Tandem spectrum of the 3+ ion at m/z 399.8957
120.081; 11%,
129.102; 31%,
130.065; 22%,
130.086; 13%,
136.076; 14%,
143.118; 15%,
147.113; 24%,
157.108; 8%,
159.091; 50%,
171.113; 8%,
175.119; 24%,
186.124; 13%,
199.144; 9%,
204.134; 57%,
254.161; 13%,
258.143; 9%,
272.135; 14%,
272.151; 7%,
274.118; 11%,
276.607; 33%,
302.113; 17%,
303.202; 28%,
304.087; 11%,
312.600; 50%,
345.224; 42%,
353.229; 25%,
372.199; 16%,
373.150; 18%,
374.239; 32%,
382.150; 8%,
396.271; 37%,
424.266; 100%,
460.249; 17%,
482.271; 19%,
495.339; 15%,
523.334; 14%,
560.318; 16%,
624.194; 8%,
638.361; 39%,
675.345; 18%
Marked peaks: 129.102 is y(1)-18; 130.086 is y(1)-17; 143.118 is internal-VA-28; 147.113 is y(1); 159.091 is immonium W; 171.113 is internal-VA; 186.124 is y(2)-18; 204.134 is y(2); 254.161 is b(2); 272.151 is y(5)-17(2+); 274.118 is internal-DW-28; 302.113 is internal-DW; 303.202 is y(3); 353.229 is b(3); 373.150 is internal-DWA; 374.239 is y(4); 396.271 is a(4); 424.266 is b(4); 495.339 is a(5); 523.334 is b(5); 560.318 is y(5); 638.361 is b(6); 675.345 is y(6)
Hits:
* RPVAVDWAVGK (very high, 99%)
Modifications: none | Elemental formula: C55H88N16O14 | Theoretical neutral mass: 1196.6666 Da | Mass error: -1.1 ppm | Backbone bonds with an ion: 9 of 10 | Observed mass: 1196.665 Da

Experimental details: The biological material was derived from Marchantia polymorpha. Proteins were digested with trypsin. Fragmentation: HCD; instrument: Orbitrap Exploris 480.